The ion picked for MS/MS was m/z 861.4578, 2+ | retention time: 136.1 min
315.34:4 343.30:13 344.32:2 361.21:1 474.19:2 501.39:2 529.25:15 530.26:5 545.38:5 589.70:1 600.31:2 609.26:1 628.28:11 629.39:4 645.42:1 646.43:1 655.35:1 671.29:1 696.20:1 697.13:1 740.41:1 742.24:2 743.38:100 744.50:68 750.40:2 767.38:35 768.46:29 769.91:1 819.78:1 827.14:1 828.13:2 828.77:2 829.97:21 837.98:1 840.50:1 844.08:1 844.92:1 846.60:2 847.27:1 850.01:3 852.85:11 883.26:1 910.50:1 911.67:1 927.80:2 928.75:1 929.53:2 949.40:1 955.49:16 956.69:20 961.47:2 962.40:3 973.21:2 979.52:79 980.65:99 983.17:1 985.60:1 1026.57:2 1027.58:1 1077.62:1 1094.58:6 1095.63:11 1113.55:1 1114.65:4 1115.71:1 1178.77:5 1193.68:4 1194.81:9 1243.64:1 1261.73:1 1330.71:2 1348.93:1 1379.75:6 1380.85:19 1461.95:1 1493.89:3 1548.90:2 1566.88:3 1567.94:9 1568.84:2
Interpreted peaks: 767.38 y7; 979.52 y9; 1094.58 y10; 1193.68 y11; 1379.75 y12; 343.30 b1; 529.25 b2; 628.28 b3; 743.38 b4; 955.49 b6; 1026.57 b7; 961.47 y9-H2O; 962.40 y9-NH3; 1095.63 b8-H2O; 315.34 a1; 530.26 b2 13C; 629.39 b3 13C; 1027.58 b7 13C
Call: (tmt)-LWVDPDASFSLSR
Certainty: almost certain
Mods: a TMT 6/10/11-plex tag on the N-terminus | Molecular formula: C76[13C]4H121N18[15N]O23 | Calculated monoisotopic mass: 1720.8987 Da | Error: +1.3 ppm | Bonds covered: 6 of 12 | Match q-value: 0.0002 | Protein: Highly reducing polyketide synthase sdnO (PAPYR_8743, A0ABQ8UFG9) | Location: 1189-1201 | Measured neutral mass: 1720.901 Da | Order not shown by the fragments: P5-D6, S8-R13

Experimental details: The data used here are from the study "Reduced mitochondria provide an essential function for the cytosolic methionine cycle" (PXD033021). organism=Paratrimastix pyriformis. Sample conditions: material: cells; tmt channels: differential centrifugation subcellular fractions (LOPIT). Proteolysis was carried out with trypsin. The instrument was Orbitrap Fusion, and the fragmentation method was CID. MS2 resolution: low (0.5 m/z tolerance).